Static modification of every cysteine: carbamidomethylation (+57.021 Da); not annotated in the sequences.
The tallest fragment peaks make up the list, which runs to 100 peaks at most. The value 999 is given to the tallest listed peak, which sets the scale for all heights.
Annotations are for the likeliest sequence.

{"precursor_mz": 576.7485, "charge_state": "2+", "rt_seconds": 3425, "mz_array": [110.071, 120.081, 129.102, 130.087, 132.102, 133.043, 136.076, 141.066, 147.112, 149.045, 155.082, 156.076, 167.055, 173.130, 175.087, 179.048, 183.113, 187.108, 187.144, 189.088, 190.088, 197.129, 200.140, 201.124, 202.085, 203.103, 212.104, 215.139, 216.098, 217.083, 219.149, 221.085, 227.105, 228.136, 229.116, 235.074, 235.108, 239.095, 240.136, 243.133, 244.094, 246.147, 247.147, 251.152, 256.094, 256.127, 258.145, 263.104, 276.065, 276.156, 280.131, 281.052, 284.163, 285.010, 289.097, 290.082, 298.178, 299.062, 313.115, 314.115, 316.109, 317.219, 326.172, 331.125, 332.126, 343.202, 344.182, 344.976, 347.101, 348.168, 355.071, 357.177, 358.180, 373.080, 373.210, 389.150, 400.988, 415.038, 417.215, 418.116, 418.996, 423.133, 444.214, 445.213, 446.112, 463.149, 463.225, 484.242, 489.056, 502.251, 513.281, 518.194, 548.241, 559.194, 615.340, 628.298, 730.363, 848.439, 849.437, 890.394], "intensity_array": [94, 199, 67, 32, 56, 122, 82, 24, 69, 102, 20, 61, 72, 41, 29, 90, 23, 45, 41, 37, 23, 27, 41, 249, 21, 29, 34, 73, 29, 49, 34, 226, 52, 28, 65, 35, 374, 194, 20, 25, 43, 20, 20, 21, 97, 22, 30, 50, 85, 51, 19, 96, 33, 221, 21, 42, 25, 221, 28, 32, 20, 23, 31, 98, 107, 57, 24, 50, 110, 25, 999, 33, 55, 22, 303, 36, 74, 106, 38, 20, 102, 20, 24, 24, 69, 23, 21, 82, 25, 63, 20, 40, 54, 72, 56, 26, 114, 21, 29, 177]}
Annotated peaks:
147.112	y1 +K
276.156	y2 +E
373.210	y3 +P
502.251	y4 +E
615.340	y5 +I
730.363	y6 +D
890.394	y7 +C
263.104	b2 +DF
423.133	b3 +C
129.102	y1-H2O
130.087	y1-NH3
258.145	y2-H2O
484.242	y4-H2O
357.177	y6-NH3^2+
235.108	a2
389.150	CDI internal
518.194	CDIE internal
120.081	Imm-F
133.043	Imm-C(cam)
Proposed peptide: DFCDIEPEK
Conf.: almost certain
Mods: only the fixed ones
Intensity explained: 26%
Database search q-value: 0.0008
Source protein: Alpha-1,4 glucan phosphorylase (pygb, A4IG19)

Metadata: The specimen is from Danio rerio. Experimental condition: material: gut; genotype: wild type. For digestion, trypsin was used. Note that the data were acquired on Orbitrap Exploris 480 with HCD fragmentation.